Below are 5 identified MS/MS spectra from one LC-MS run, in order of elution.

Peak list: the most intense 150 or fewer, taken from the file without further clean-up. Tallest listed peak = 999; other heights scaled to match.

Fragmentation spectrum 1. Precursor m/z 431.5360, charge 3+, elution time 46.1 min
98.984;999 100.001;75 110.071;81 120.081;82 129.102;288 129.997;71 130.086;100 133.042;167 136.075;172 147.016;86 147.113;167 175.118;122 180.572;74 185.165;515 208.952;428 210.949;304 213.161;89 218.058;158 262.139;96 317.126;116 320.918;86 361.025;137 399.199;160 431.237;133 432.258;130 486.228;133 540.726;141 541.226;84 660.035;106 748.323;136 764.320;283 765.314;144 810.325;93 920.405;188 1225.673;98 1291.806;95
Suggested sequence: VLC[Carbamidomethyl]GVDYSHDK [confident]
Molecular formula: C55H85N15O19S
Backbone bonds with an ion: 7 of 10
Order taken from the database: V1-L2, G4-V5, D6-Y7
Fragment matches: 147.113 = y1, 262.139 = y2, 399.199 = y3, 486.228 = y4, 764.320 = y6, 920.405 = y8, 540.726 = y9++, 213.161 = b2, 129.102 = y1-H2O, 130.086 = y1-NH3, 185.165 = a2, 317.126 = internal C[Carbamidomethyl]GV, 110.071 = imm. H, 133.042 = imm. C(cam), 136.075 = imm. Y, 541.226 = y9++ 13C

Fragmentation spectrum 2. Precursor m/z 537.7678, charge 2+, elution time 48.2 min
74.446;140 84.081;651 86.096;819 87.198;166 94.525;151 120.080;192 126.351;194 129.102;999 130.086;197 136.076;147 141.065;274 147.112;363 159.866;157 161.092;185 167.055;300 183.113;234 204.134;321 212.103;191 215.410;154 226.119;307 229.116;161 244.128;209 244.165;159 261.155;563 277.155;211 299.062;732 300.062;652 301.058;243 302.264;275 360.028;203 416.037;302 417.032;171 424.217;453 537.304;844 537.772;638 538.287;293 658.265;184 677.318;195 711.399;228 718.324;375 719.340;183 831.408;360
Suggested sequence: DKIYMYGGK [confident]
Molecular formula: C49H75N11O14S
Backbone bonds with an ion: 6 of 8
Order taken from the database: D1-K2, Y4-M5
Fragment matches: 147.112 = y1, 204.134 = y2, 261.155 = y3, 424.217 = y4, 718.324 = y6, 831.408 = y7, 244.128 = b2, 129.102 = y1-H2O, 130.086 = y1-NH3, 226.119 = b2-H2O, 84.081 = imm. K-NH3, 86.096 = imm. L/I, 136.076 = imm. Y

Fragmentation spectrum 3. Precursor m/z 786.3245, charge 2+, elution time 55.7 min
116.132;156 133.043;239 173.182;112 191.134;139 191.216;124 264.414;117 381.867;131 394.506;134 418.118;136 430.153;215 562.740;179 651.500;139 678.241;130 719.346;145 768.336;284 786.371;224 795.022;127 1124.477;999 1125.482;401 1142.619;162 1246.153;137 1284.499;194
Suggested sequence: WTC[Carbamidomethyl]PC[Carbamidomethyl]VC[Carbamidomethyl]TGSSTR [fairly confident]
Molecular formula: C62H98N20O22S3
Backbone bonds with an ion: 3 of 12
Order taken from the database: W1-T2, P4-V6, C7-R13
Fragment matches: 768.336 = y7, 1124.477 = y10, 562.740 = y10++, 1284.499 = y11, 430.153 = b3-H2O, 133.043 = imm. C(cam), 1125.482 = y10 13C

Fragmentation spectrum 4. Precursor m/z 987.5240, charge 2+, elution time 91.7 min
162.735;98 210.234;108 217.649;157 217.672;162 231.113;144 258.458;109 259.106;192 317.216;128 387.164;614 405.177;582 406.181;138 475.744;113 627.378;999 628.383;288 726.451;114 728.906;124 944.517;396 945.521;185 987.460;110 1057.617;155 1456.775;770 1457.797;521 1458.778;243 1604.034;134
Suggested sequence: EFQLPSSQISMVPNVGLK [fairly confident]
Molecular formula: C88H144N22O27S
Backbone bonds with an ion: 7 of 17
Order taken from the database: E1-Q3, P5-Q8, S10-M11, P13-V15, G16-K18
Fragment matches: 317.216 = y3, 627.378 = y6, 726.451 = y7, 944.517 = y9, 1057.617 = y10, 1456.775 = y14, 728.906 = y14++, 405.177 = b3, 259.106 = b2-H2O, 387.164 = b3-H2O, 231.113 = internal MV, 406.181 = b3 13C, 628.383 = y6 13C, 945.521 = y9 13C

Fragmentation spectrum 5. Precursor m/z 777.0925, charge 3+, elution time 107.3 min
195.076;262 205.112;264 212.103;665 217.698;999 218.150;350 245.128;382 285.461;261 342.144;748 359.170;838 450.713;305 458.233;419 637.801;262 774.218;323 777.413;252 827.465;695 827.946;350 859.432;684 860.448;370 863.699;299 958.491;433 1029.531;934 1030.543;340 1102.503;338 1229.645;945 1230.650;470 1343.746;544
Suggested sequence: NPFVFAPTLLTVAVHFEEVAK [fairly confident]
Molecular formula: C112H169N25O29
Backbone bonds with an ion: 9 of 20
Order taken from the database: N1-P2, F5-A6, P7-L10, T11-V12, H15-V19, A20-K21
Fragment matches: 218.150 = y2, 859.432 = y7, 958.491 = y8, 1029.531 = y9, 1229.645 = y11, 827.465 = y15++, 212.103 = b2, 359.170 = b3, 458.233 = b4, 195.076 = b2-NH3, 342.144 = b3-NH3, 245.128 = internal PF, 1030.543 = y9 13C, 1230.650 = y11 13C

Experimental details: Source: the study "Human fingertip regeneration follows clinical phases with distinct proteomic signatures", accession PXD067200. Source organism: Homo sapiens. Sample details: material: wound fluid; clinical group: fingertip amputation wound; treatment: silicone finger cap. Cleavage enzyme: trypsin. Analysis was carried out on Q Exactive HF.